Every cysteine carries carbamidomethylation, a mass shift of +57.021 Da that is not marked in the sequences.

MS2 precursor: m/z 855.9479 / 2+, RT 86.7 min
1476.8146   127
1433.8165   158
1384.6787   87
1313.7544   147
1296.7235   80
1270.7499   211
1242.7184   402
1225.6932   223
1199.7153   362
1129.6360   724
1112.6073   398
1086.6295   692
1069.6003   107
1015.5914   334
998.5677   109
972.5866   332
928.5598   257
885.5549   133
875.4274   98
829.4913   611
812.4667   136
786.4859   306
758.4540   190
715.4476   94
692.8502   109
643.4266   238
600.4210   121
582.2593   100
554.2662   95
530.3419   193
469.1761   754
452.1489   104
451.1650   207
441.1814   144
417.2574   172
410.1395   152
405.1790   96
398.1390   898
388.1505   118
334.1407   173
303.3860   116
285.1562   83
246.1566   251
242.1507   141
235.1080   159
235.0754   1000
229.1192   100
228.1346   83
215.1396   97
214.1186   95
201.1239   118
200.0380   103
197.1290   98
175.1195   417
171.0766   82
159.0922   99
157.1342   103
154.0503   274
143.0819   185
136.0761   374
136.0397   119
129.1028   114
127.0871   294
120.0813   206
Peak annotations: [(136.0761, "Y immonium"), (171.0766, "b2-64"), (175.1195, "y1"), (201.1239, "DI-28 internal"), (228.1346, "IN internal"), (229.1192, "DI internal"), (235.0754, "b2"), (235.1080, "YA internal"), (246.1566, "y2"), (334.1407, "b3-64"), (398.1390, "b3"), (405.1790, "b4-64"), (417.2574, "y3"), (441.1814, "a4"), (451.1650, "b4-18"), (469.1761, "b4"), (530.3419, "y4"), (554.2662, "a5"), (582.2593, "b5"), (643.4266, "y5"), (758.4540, "y6"), (812.4667, "y7-17"), (829.4913, "y7"), (928.5598, "y8"), (998.5677, "y9-17"), (1015.5914, "y9"), (1112.6073, "y10-17"), (1129.6360, "y10"), (1225.6932, "y11-17"), (1242.7184, "y11"), (1296.7235, "y12-17"), (1313.7544, "y12"), (1476.8146, "y13")]
Peptide: SM(+15.99)YAINSVADILK(+43.01)AR
Confidence: 90%
Next best: -
Modifications: oxidation on M2 and carbamylation on K13 | Formula: C73H123N21O24S | Calculated mass: 1709.8771 Da | Mass error: +2.4 ppm | Explained intensity: 64% | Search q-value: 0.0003 | Protein: Glyceraldehyde-3-phosphate dehydrogenase (gap, Q6M0E6) | Measured neutral mass: 1709.881 Da | Order not shown by the fragments: S1-M2

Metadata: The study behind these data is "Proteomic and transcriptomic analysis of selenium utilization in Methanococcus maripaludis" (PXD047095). Sample from Methanococcus maripaludis. The sample: strain: JJ (DSM 2067); genome: CP026606; material: cells; medium: McSe medium. The peptides come from proteins digested with trypsin. Fragment spectra were generated by HCD and measured on Q Exactive.